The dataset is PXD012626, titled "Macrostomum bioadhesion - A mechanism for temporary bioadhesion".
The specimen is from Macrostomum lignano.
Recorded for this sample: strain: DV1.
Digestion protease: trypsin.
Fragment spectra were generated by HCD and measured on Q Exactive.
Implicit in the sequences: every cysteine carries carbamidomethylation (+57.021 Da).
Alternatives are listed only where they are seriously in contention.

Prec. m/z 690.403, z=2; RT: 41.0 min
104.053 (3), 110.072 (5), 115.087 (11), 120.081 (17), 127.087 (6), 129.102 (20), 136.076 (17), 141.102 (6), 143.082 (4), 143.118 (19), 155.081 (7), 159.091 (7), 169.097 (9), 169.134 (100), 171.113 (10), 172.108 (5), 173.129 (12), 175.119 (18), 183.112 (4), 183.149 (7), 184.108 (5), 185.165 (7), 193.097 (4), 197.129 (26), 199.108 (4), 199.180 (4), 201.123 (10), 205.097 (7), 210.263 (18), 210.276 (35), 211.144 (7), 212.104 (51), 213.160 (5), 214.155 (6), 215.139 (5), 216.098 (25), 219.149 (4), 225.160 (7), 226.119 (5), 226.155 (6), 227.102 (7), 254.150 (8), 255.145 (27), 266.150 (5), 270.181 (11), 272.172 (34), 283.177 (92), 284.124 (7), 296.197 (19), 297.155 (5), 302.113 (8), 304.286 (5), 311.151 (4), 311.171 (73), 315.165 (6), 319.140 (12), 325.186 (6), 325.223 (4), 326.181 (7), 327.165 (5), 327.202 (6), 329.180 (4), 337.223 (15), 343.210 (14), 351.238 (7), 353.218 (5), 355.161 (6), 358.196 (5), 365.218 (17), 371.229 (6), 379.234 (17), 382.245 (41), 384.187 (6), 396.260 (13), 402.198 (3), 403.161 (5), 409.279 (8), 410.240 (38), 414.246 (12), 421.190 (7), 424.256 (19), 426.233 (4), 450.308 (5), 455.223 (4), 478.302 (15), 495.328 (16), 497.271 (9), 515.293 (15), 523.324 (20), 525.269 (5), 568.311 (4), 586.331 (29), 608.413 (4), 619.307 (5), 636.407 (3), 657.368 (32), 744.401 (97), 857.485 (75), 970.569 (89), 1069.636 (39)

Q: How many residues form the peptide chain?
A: 15 amino acid residues.

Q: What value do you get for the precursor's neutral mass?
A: Using (m/z − 1.00728) × 2, the mass is 1378.791 Da.

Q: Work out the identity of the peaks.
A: 175.119 [y1 +R], 272.172 [y2 +P], 343.210 [y3 +A], 414.246 [y4 +A], 515.293 [y5 +T], 586.331 [y6 +A], 657.368 [y7 +A], 744.401 [y8 +S], 857.485 [y9 +L], 970.569 [y10 +L], 1069.636 [y11 +V], 212.104 [b3 +GGP], 311.171 [b4 +V], 410.240 [b5 +V], 523.324 [b6 +L], 636.407 [b7 +L], 255.145 [y2-17], 326.181 [y3-17], 184.108 [a3], 283.177 [a4], 382.245 [a5], 495.328 [a6], 608.413 [a7], 115.087 [internal AA-28], 127.087 [internal GP-28], 141.102 [internal AP-28], 143.082 [internal AA], 155.081 [internal GP], 169.097 [internal AP], 169.134 [internal PV-28], 173.129 [internal LS-28], 183.112 [internal LS-18], 185.165 [internal VL-28], 197.129 [internal PV], 201.123 [internal LS], 213.160 [internal VL], 254.150 [internal GPV], 296.197 [internal PVV], 315.165 [internal AATA], 353.218 [internal GPVV], 409.279 [internal PVVL]

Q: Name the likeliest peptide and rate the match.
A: GGPVVLLSAATAAPR (0.99)

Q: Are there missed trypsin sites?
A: None were missed.

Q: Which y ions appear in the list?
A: y1, y2, y3, y4, y5, y6, y7, y8, y9, y10 and y11.

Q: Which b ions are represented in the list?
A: b3, b4, b5, b6 and b7.